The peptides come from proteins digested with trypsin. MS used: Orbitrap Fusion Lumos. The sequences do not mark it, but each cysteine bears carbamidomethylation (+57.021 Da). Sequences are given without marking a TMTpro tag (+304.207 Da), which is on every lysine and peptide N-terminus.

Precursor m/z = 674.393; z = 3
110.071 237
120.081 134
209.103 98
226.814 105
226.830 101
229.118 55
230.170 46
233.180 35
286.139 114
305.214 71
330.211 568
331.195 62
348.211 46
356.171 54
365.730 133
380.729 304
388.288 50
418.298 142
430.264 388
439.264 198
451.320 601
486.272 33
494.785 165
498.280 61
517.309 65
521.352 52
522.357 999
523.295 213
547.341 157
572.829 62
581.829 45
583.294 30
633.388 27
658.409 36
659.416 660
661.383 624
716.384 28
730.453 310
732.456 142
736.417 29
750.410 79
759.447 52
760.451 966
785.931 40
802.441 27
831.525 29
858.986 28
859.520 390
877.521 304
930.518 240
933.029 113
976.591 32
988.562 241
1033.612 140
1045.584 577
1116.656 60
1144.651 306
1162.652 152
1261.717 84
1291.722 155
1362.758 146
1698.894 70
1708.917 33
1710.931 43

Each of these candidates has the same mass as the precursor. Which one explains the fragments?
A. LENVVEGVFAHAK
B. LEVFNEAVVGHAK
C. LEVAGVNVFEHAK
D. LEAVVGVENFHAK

The peptide is LENVVEGVFAHAK (A). b and y ions matched in the spectrum: 27 for A, 10 for B, 10 for C and 10 for D.

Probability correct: 99%
Marked peaks: imm H at 110.071, imm F at 120.081, AH internal at 209.103, VE internal at 229.118, VEG internal at 286.139, whole tag at 305.214, y3²⁺ at 330.211, FAH internal at 356.171, y4²⁺ at 365.730, b1 at 418.298, y5²⁺ at 439.264, y1 at 451.320, y7²⁺ at 517.309, y2 at 522.357, b2 at 547.341, y8-H2O²⁺ at 572.829, y8²⁺ at 581.829, a3 at 633.388, y3 at 659.416, b3 at 661.383, y4 at 730.453, a4 at 732.456, b11²⁺ at 750.410, b4 at 760.451, b12²⁺ at 785.931, y12²⁺ at 802.441, a5 at 831.525, b5 at 859.520, y5 at 877.521, y6 at 976.591, b6 at 988.562, y7 at 1033.612, b7 at 1045.584, a8 at 1116.656, b8 at 1144.651, y8 at 1162.652, y9 at 1261.717, b9 at 1291.722, b10 at 1362.758